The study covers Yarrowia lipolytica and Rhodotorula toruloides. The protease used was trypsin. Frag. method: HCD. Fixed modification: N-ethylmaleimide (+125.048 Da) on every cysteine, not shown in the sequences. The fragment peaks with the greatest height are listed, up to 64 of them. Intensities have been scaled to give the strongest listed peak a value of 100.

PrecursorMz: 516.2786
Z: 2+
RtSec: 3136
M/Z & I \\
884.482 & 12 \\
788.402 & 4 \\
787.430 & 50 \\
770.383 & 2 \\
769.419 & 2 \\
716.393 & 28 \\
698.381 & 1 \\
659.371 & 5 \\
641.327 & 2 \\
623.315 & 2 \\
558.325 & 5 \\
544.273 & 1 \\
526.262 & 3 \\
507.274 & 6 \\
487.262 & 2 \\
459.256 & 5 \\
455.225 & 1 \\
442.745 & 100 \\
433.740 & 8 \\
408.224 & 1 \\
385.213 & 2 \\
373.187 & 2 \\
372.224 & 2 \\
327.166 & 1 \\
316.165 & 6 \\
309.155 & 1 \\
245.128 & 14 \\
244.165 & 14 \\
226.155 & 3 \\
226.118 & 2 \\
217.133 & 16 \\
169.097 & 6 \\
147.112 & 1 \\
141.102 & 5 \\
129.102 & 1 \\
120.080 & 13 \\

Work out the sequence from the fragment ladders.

Precursor m/z 516.2786 at 2+ works out to 1030.543 Da neutral mass.

Stepping through the y ions from the C-terminus, beginning from water plus a proton (19.018):
y1 147.112: +128.094 = K
y2 244.165: +97.053 = P
y? 372.224: +128.059 = a mass that would fit Q, or A + G
y? 459.256: +87.032 = S
y? 558.325: +99.069 = V
y? 659.371: +101.046 = T
y? 716.393: +57.022 = G
y? 787.430: +71.037 = A
y? 884.482: +97.052 = P
Subtract the last y ion from the whole peptide (MH+): 147.07 = F

b-ion series, N-terminus onward, starting at 1.007 (a proton):
b2 245.128: +244.121 = a mass that would fit F + P, or L/I + M
b3 316.165: +71.037 = A
b4 373.187: +57.022 = G

Sequence with mass gaps: FPAGTVS[128.059 Da]PK.

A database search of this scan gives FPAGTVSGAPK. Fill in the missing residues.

Gap 128.059 -> GA (128.059)
Calculated mass 1030.545 Da; observed 1030.543 Da.

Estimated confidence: 0.99
Interpreted peaks: y10²⁺ at 442.745, y9 at 787.430, y8 at 716.393, a2 at 217.133, y2 at 244.165, b2 at 245.128, immonium F at 120.080, y10 at 884.482, y10-H2O²⁺ at 433.740, b3 at 316.165, precursor-H2O²⁺ at 507.274, internal PA at 169.097, y5 at 459.256, y6 at 558.325, internal PA-CO at 141.102, y7 at 659.371, y2-H2O at 226.155, y9-H2O at 769.419, b9-H2O at 770.383, y4 at 372.224, internal PAG at 226.118, b4 at 373.187, y9-H2O²⁺ at 385.213, y1-H2O at 129.102, internal PAGT at 327.166, y1 at 147.112, y8-H2O at 698.381